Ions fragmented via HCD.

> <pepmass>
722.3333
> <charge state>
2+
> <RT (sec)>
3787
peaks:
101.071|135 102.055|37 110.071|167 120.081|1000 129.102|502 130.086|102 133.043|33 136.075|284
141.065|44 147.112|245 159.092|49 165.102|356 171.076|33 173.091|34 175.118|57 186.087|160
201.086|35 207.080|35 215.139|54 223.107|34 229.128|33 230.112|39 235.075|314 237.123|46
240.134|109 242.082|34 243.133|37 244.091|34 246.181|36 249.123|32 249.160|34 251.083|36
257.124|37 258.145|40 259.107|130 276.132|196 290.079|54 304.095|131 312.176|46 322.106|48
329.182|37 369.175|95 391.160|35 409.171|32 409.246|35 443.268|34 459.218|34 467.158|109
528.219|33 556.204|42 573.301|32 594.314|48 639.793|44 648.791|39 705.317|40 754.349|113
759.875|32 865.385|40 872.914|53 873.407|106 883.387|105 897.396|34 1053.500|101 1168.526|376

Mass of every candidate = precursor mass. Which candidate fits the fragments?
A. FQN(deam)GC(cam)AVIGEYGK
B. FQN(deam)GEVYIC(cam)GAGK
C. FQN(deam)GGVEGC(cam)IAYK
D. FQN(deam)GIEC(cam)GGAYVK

Final answer: D, FQN(deam)GIEC(cam)GGAYVK.

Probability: 99%
Marked peaks: imm. F (120.081) | y1-H2O (129.102) | y11 (1168.526) | imm. Y (136.075) | y1 (147.112) | b2 (276.132) | int GGA (186.087) | imm. Q (101.071) | b2-NH3 (259.107) | y7 (754.349) | y8 (883.387) | y1-NH3 (130.086) | y10 (1053.500) | int IE-CO (215.139) | int EC(cam) (290.079) | y6 (594.314) | y12-H2O++ (639.793) | y8-H2O (865.385) | y12++ (648.791) | imm. E (102.055) | int IE (243.133) | y2 (246.181) | b3 (391.160) | y3 (409.246) | int QN(deam) (244.091) | imm. C(cam) (133.043)